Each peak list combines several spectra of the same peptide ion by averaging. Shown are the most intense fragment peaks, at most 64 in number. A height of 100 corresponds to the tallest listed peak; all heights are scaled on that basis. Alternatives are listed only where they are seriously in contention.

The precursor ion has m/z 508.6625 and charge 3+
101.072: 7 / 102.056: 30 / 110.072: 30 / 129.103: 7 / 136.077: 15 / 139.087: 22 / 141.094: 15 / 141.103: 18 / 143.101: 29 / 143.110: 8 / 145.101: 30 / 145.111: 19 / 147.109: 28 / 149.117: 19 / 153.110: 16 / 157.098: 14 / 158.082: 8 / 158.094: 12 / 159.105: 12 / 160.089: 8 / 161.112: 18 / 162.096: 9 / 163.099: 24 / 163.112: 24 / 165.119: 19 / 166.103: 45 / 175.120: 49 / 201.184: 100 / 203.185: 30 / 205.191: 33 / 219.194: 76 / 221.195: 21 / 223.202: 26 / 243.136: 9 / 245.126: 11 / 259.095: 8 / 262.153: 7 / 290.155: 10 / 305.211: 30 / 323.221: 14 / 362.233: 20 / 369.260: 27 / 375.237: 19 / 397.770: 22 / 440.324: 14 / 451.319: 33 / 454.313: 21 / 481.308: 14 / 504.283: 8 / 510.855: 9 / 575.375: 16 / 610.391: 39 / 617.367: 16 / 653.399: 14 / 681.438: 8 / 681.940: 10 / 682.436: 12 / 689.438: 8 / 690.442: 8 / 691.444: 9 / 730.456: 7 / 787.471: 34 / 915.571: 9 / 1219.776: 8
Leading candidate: (itraq8)-K(itraq8)GIIELSR [0.99]
Theoretical neutral mass: 1522.9656 Da; From protein: Dihydrolipoyllysine-residue acetyltransferase component of pyruvate dehydrogenase complex (aceF, P06959); Protein's organism: Escherichia coli
Fragment annotation: 175.120 y1 | 787.471 y7 | 102.056 imm E | 305.211 whole tag | 369.260 b1++ | 397.770 b2++ | 454.313 b3++ | 375.237 y3 | 617.367 y5 | 575.375 b5++ | 158.094 y1-NH3 | 245.126 y2-NH3 | 510.855 b4++ | 504.283 y4 | 730.456 y6 | 262.153 y2

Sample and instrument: The sample was prepared from Escherichia coli. Note that fragmentation was by HCD.